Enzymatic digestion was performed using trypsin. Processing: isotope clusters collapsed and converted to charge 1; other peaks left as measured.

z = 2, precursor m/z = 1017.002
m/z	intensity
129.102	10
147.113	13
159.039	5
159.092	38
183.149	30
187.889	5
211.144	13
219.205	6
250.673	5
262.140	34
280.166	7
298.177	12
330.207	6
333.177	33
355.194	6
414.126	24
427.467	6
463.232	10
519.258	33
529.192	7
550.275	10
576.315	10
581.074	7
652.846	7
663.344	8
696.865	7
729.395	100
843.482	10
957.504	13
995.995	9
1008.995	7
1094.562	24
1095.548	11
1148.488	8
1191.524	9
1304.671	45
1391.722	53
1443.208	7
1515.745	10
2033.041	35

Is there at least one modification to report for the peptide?
Yes: carbamylation on the N-terminus.

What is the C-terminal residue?
K, lysine.

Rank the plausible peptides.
{"[+43.0058]-DESGPISPLHDIPLWADK": "85%"}

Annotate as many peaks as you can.
129.102 -> y1-H2O, 147.113 -> y1, 159.039 -> b1, 159.092 -> imm(W), 183.149 -> int PI-CO, 211.144 -> int PI, 262.140 -> y2, 280.166 -> int PIS-H2O, 298.177 -> int PIS, 333.177 -> y3, 414.126 -> b4-H2O, 463.232 -> int PLHD, 519.258 -> y4, 529.192 -> b5, 576.315 -> int PLHDI, 652.846 -> y11++, 729.395 -> y6, 957.504 -> y8, 1094.562 -> y9, 1191.524 -> b11, 1391.722 -> y12

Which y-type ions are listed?
y1, y2, y3, y4, y6, y8, y9, y11 and y12.

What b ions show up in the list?
b1, b5 and b11.